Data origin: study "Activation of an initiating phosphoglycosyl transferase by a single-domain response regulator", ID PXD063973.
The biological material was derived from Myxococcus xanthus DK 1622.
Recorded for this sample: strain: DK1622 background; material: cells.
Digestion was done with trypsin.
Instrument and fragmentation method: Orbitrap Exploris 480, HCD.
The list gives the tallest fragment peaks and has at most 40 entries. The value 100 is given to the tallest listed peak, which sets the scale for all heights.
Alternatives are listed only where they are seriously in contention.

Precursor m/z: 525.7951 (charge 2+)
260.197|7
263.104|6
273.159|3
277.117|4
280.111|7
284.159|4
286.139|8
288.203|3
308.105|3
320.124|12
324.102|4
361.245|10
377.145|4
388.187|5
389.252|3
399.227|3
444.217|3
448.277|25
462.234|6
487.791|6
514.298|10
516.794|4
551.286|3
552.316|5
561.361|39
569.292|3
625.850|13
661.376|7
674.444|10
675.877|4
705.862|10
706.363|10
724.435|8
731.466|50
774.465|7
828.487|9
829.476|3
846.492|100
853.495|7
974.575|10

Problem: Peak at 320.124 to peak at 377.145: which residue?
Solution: gap=57.021; residue=glycine (G); residue mass=57.021

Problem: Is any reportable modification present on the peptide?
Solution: Modifications to report: none.

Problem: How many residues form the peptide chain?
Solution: It has 10 residues.

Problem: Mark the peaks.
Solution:
260.197,y2 +LK
361.245,y3 +T
448.277,y4 +S
561.361,y5 +L
674.444,y6 +L
731.466,y7 +G
846.492,y8 +D
320.124,b3 +GFD
377.145,b4 +G
828.487,y8-H2O
516.794,precursor-H2O++
263.104,int. FD
286.139,int. DGL
399.227,int. DGLL

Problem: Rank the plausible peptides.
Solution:
1. GFDGLLSTLK (99%)

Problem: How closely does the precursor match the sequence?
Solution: The calculated m/z equals 525.7951; accordingly, the error equals -0.1 ppm.

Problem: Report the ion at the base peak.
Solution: The ion at m/z 846.492 is y8, corresponding to the last 8 residues (DGLLSTLK), charge 1+.

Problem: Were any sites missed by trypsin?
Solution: It has none.